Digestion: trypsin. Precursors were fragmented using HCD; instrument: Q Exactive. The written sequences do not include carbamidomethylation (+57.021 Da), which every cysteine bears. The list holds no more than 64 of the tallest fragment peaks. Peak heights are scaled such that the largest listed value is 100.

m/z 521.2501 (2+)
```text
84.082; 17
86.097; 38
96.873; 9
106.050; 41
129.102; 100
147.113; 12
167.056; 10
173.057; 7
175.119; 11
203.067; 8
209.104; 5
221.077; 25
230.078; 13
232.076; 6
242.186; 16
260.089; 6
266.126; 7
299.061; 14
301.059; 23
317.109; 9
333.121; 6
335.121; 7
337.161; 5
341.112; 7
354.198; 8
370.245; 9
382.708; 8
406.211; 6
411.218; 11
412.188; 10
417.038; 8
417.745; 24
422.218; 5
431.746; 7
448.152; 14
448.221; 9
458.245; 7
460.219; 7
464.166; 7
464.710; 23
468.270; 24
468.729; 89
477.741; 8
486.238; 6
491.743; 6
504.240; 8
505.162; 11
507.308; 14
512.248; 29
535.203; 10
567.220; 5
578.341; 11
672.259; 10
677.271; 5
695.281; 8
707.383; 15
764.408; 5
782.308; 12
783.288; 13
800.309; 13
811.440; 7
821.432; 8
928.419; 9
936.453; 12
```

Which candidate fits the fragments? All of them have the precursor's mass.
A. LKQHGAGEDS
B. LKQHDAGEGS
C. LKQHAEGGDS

C; LKQHAEGGDS. Matched b and y fragment ions: 14 for A, 11 for B and 21 for C.

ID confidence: confident, 99%
Explained peaks:
  106.050 y1 +S
  221.077 y2 +D
  335.121 y4 +GG
  464.166 y5 +E
  535.203 y6 +A
  672.259 y7 +H
  800.309 y8 +Q
  928.419 y9 +K
  464.710 y9^2+
  242.186 b2 +LK
  370.245 b3 +Q
  507.308 b4 +H
  578.341 b5 +A
  707.383 b6 +E
  354.198 b6^2+
  764.408 b7 +G
  382.708 b7^2+
  821.432 b8 +G
  411.218 b8^2+
  936.453 b9 +D
  468.729 b9^2+
  203.067 y2-H2O
  260.089 y3-H2O
  317.109 y4-H2O
  782.308 y8-H2O
  783.288 y8-NH3
  460.219 b9-NH3^2+
  512.248 parent-H2O^2+
  173.057 internal-GD
  209.104 internal-HA
  230.078 internal-GGD
  266.126 internal-QH
  337.161 internal-QHA
  84.082 immonium K-NH3
  86.097 immonium L/I